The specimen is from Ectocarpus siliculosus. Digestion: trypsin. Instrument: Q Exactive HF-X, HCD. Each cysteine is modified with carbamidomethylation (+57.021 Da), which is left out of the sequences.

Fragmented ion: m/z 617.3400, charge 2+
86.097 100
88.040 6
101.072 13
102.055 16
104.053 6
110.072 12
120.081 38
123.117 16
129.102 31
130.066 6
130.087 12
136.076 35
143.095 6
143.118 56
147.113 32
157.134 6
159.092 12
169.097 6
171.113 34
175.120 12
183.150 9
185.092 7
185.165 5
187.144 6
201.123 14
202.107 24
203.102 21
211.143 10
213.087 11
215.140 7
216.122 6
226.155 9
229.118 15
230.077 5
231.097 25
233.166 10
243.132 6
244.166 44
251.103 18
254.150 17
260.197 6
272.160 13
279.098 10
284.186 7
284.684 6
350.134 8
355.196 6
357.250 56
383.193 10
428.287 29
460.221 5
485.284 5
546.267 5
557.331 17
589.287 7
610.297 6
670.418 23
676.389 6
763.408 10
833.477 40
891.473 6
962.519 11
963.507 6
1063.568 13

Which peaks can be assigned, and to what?
y1	147.113
y2	260.197
y3	357.250
y4	428.287
y5	557.331
y6	670.418
y7	833.477
y8	962.519
y9	1063.568
b2	171.113
b3	272.160
y1-H2O	129.102
y1-NH3	130.087
b3-H2O	254.150
b4-H2O	383.193
a2	143.118
a3	244.166
internal AP	169.097
internal PL-CO	183.150
internal LT-CO	187.144
internal TE-CO	203.102
internal PL	211.143
internal TE-H2O	213.087
internal LT	215.140
internal TE	231.097
internal LE	243.132
imm(L/I)	86.097
imm(E)	102.055
imm(Y)	136.076

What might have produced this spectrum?
GLTEYLEAPLK (confidence 0.99)

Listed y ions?
y1, y2, y3, y4, y5, y6, y7, y8 and y9.